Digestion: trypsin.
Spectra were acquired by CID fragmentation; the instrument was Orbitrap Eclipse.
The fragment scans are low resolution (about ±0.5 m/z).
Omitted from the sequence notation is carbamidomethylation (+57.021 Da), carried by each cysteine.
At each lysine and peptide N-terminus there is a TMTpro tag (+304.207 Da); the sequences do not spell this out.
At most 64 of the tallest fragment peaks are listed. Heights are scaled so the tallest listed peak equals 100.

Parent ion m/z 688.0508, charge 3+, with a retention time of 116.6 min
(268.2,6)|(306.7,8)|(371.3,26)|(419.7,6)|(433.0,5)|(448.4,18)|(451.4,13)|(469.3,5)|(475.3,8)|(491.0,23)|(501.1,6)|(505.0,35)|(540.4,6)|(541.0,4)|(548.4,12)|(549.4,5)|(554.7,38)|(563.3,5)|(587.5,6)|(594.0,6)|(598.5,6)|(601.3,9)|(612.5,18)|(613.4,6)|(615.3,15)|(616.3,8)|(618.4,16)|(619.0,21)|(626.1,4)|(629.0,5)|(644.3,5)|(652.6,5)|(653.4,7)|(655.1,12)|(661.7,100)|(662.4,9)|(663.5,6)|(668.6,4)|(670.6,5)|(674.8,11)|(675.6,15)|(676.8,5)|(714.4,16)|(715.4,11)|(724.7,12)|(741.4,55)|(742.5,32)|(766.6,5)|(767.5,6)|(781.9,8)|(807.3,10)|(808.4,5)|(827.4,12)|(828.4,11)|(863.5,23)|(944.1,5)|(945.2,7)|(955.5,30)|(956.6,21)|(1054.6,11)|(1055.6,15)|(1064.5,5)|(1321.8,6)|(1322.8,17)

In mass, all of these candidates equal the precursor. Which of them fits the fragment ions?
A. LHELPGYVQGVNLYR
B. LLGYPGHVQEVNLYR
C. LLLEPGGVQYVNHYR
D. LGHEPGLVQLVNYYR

LGHEPGLVQLVNYYR, option D. The b and y ions that match come to 2 for A, 3 for B, 4 for C and 22 for D.

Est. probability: 0.99
Explained peaks: b3++ = 306.7, b4++ = 371.3, b5++ = 419.7, b6++ = 448.4, b2 = 475.3, y3 = 501.1, b7++ = 505.0, b8++ = 554.7, b3 = 612.5, b3 13C = 613.4, y4 = 615.3, y4 13C = 616.3, b9++ = 618.4, y11++ = 661.7, b10++ = 674.8, y5 = 714.4, b11++ = 724.7, b4 = 741.4, b4 13C = 742.5, b12++ = 781.9, y6 = 827.4, y7 = 955.5, y7 13C = 956.6, y8 = 1054.6, y11 = 1321.8